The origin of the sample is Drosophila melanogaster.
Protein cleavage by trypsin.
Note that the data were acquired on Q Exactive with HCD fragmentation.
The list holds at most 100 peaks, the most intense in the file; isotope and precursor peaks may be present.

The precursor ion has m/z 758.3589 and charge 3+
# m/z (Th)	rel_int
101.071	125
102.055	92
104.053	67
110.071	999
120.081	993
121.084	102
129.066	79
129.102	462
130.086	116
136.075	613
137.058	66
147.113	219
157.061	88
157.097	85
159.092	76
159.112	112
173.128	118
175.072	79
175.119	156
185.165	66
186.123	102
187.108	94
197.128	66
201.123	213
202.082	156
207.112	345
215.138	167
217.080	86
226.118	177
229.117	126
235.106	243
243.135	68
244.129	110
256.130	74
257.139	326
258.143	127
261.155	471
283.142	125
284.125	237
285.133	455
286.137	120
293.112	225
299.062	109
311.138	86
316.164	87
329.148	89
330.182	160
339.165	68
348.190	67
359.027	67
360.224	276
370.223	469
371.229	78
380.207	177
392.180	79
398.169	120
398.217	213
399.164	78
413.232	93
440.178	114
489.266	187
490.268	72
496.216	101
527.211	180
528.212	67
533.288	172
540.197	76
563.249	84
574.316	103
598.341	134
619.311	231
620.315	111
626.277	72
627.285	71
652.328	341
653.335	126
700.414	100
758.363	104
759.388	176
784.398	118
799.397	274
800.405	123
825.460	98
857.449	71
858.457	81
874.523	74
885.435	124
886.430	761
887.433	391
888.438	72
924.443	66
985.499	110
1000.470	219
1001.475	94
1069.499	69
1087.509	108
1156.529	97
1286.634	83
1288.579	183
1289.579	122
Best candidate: FSIIHGETN[Deamidated]SSNVSFYEVNK (very high, 99%)
Mods: deamidation on N9; Formula: C101H149N25O35; Calculated monoisotopic mass: 2272.0648 Da; Mass error: -4.4 ppm; Share of listed intensity explained: 64%; Bonds covered: 13 of 19; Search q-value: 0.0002; From protein: Eukaryotic translation initiation factor 3 subunit B (eIF3b, Q0E940); Species: Drosophila melanogaster; Residues the ladder does not order: F1-S2, I4-E7, T8-N9, S11-N12
Marked peaks: 147.113 = y1; 261.155 = y2; 360.224 = y3; 489.266 = y4; 652.328 = y5; 799.397 = y6; 886.430 = y7; 985.499 = y8; 235.106 = b2; 348.190 = b3; 784.398 = b7; 1000.470 = b9; 1087.509 = b10; 1288.579 = b12; 129.102 = y1-H2O; 130.086 = y1-NH3; 244.129 = y2-NH3; 330.182 = b3-H2O; 1069.499 = b10-H2O; 1156.529 = b11-H2O; 207.112 = a2; 758.363 = prec³⁺; 157.061 = int(SS-H2O); 159.112 = int(VS-CO); 173.128 = int(SI-CO); 175.072 = int(SS); 187.108 = int(VS); 201.123 = int(SI); 202.082 = int(SN); 217.080 = int(TN[Deamidated]); 229.117 = int(EV); 283.142 = int(FY-CO); 293.112 = int(YE); 311.138 = int(FY); 392.180 = int(YEV); 398.169 = int(SFY); 440.178 = int(FYE); 527.211 = int(SFYE); 102.055 = imm. E; 110.071 = imm. H; 120.081 = imm. F; 136.075 = imm. Y; 121.084 = imm. F M+1; 490.268 = y4 M+1; 528.212 = int(SFYE) M+1; 653.335 = y5 M+1; 800.405 = y6 M+1; 887.433 = y7 M+1; 888.438 = y7 M+2; 1001.475 = b9 M+1; 1289.579 = b12 M+1